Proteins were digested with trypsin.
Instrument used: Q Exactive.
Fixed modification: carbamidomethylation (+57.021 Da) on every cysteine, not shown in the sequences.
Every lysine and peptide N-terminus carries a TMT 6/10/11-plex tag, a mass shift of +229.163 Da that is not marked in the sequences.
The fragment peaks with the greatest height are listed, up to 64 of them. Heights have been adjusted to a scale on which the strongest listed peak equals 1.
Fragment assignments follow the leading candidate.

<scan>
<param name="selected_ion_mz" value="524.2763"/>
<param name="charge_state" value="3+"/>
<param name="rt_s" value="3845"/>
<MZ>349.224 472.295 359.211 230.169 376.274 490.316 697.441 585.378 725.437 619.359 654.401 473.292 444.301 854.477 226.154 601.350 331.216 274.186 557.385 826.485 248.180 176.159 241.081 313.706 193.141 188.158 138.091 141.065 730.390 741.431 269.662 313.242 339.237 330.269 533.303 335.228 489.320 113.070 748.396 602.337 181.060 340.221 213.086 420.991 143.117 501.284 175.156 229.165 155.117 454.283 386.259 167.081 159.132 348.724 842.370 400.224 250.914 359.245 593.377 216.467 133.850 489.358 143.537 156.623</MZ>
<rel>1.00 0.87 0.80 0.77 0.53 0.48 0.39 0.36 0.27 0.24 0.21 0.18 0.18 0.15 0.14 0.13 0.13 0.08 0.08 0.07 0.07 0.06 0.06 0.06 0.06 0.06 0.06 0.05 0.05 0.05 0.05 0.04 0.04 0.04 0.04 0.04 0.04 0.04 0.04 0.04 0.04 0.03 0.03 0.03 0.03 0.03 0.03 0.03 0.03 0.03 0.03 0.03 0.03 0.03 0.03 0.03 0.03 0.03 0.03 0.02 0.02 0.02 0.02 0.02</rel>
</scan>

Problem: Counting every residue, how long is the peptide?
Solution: Peptide length = 9 residues.

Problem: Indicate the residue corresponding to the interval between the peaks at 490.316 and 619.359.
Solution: Subtraction gives 129.043, which matches the residue mass of glutamate (E) (129.043).

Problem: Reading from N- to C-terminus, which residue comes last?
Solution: K, that is, lysine.

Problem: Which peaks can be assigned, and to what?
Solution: y1 +K 376.274; y2 +N 490.316; y3 +E 619.359; y4 +E 748.396; b1 +E 359.211; b2 +L 472.295; b3 +L 585.378; y1-NH3 359.245; y2-NH3 473.292; y3-H2O 601.350; y3-NH3 602.337; y4-H2O 730.390; b2-H2O 454.283; b4-H3PO4 654.401; b5-H3PO4 725.437; b6-H3PO4 854.477; a1 331.216; a2 444.301; a3 557.385; tag ion 230.169

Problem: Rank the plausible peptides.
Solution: ELLS[Phospho]AEENK
Confidence: 0.99

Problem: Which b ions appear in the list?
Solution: b1, b2 and b3.

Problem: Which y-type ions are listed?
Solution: y1, y2, y3 and y4.

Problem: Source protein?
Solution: SAFB-like transcription modulator (SLTM, Q9NWH9), residues 141 to 149.